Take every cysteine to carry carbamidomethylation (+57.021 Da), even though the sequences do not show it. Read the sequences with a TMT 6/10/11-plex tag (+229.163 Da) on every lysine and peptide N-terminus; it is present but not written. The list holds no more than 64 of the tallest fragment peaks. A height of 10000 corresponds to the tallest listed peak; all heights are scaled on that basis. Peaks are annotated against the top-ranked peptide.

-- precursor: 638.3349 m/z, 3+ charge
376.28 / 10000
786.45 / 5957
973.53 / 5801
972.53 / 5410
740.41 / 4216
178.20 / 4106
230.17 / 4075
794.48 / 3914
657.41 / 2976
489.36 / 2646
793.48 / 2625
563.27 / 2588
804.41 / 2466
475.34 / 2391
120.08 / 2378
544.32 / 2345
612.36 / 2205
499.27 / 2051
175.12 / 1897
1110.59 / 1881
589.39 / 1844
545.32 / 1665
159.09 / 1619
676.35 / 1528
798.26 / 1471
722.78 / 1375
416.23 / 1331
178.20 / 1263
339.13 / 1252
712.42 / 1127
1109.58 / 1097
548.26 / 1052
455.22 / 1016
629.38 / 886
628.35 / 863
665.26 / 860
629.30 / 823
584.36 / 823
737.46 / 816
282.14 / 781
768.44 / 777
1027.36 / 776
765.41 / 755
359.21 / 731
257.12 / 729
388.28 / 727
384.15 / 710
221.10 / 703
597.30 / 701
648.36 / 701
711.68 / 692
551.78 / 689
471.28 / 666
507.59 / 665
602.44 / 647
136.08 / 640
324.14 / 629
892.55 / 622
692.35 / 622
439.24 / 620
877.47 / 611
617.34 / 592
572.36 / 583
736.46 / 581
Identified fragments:
y1 +R	175.12
y5	544.32
y6 +L	657.41
y7 +E	786.45
y8 +W	972.53
y9 +H	1109.58
b1 +E	359.21
b2 +G	416.23
b3 +M(ox)	563.27
b4 +L	676.35
b5 +Q	804.41
y7-H2O	768.44
b3-CH4SO	499.27
b4-CH4SO	612.36
b5-CH4SO	740.41
b6-CH4SO	877.47
a4	648.36
internal GQA	257.12
imm(W)	159.09
whole tag	230.17
y8 isotope	973.53
Shortlist:
- EGM(ox)LQHWELGQALR [99%]
Mods: oxidation on M3
Molecular formula: C81[13C]4H134N23[15N]O24S
Share of listed intensity explained: 46%
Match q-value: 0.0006
Source protein: Lysosomal acid phosphatase (Acp2, P24638)
Position in protein: 71-84
Residues the ladder does not order: G10-L13

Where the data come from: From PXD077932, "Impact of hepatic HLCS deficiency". This one is from Mus musculus. The sample: run type: fraction series; material: liver; genotype: Hlcs floxed; time: 24 h fasted; tmt mix: eGFP-injected control and iCre-injected Hlcs liver knockout; fraction: 13. Protein digestion was performed with trypsin. Which instrument and fragmentation? Orbitrap Fusion Lumos and HCD.